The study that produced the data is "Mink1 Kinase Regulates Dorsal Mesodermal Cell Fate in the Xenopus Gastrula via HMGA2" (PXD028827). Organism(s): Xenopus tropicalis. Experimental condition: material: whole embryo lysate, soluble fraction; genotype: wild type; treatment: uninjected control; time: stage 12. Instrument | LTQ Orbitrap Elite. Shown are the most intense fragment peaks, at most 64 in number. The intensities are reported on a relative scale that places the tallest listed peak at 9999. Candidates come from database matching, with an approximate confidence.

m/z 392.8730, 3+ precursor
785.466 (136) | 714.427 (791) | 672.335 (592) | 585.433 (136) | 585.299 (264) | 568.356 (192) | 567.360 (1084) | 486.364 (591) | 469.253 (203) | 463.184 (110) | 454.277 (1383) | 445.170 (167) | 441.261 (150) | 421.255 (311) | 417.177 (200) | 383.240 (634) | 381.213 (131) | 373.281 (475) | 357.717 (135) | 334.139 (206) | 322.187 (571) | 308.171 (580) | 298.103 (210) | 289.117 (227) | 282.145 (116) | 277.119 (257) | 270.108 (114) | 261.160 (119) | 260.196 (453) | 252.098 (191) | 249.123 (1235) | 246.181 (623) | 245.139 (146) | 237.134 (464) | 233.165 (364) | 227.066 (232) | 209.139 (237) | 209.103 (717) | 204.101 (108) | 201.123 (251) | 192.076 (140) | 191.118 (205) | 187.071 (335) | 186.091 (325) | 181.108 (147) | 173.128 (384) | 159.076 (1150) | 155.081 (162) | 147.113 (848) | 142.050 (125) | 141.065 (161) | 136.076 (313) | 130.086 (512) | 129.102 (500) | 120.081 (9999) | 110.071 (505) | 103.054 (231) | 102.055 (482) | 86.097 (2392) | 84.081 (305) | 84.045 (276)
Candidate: FEN[Deamidated]AFLAHVK (prob. 99%)
Mods: deamidation on N3
Chemical formula: C56H81N13O15
Observed mass: 1175.597 Da
Peak labels: 84.045 -> imm. E-H2O; 84.081 -> imm. K-NH3; 86.097 -> imm. L/I; 102.055 -> imm. E; 110.071 -> imm. H; 120.081 -> imm. F; 129.102 -> y1-H2O; 130.086 -> y1-NH3; 147.113 -> y1; 159.076 -> N[Deamidated]A-CO internal; 181.108 -> AH-CO internal; 187.071 -> N[Deamidated]A internal; 209.103 -> AH internal; 209.139 -> HV-CO internal; 233.165 -> FL-CO internal; 237.134 -> HV internal; 246.181 -> y2; 249.123 -> a2; 261.160 -> FL internal; 277.119 -> b2; 308.171 -> AHV internal; 322.187 -> LAH internal; 334.139 -> N[Deamidated]AF internal; 357.717 -> y6^2; 383.240 -> y3; 421.255 -> LAHV internal; 445.170 -> b4-H2O; 454.277 -> y4; 463.184 -> b4; 469.253 -> FLAH internal; 567.360 -> y5; 568.356 -> y5+i; 714.427 -> y6; 785.466 -> y7